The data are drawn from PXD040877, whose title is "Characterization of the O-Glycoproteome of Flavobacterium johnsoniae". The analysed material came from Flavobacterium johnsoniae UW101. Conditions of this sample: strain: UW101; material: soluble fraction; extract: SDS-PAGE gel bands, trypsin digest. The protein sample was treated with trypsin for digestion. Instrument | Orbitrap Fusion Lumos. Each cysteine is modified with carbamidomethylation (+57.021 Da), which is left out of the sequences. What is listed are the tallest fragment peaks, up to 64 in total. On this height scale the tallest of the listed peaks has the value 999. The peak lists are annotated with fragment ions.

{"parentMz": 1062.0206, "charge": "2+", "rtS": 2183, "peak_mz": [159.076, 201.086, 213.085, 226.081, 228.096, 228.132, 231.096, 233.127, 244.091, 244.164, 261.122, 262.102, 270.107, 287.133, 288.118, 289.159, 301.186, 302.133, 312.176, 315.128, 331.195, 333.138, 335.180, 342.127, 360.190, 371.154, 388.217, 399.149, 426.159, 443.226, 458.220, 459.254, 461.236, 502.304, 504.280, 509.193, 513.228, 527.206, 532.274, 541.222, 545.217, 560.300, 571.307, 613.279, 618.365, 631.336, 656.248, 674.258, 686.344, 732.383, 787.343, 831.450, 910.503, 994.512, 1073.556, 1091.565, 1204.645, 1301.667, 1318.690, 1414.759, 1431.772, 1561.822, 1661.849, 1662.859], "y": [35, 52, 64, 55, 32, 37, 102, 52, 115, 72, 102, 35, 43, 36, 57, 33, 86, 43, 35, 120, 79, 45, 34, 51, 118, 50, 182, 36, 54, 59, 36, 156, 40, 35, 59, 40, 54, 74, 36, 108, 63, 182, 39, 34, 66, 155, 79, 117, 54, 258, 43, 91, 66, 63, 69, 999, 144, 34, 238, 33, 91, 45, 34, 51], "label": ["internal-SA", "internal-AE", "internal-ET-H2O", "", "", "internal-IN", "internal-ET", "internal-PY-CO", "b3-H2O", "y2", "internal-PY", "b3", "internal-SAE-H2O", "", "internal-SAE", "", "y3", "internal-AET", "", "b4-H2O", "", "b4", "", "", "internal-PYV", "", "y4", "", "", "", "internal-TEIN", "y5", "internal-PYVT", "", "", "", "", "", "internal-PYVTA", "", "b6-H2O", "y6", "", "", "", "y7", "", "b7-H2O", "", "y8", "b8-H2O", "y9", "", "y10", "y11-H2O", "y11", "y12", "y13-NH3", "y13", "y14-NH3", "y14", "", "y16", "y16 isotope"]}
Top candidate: SSSAETEINLPYVTATASGPK (99%)
Mass error: -7.7 ppm
Matched intensity: 77%
Backbone bonds with an ion: 16 of 20
Protein match: Chaperone protein DnaK (dnaK, A5FGL1)
Position in protein: 268-288
Observed mass: 2122.027 Da
Order taken from the database: T6-E7, P20-K21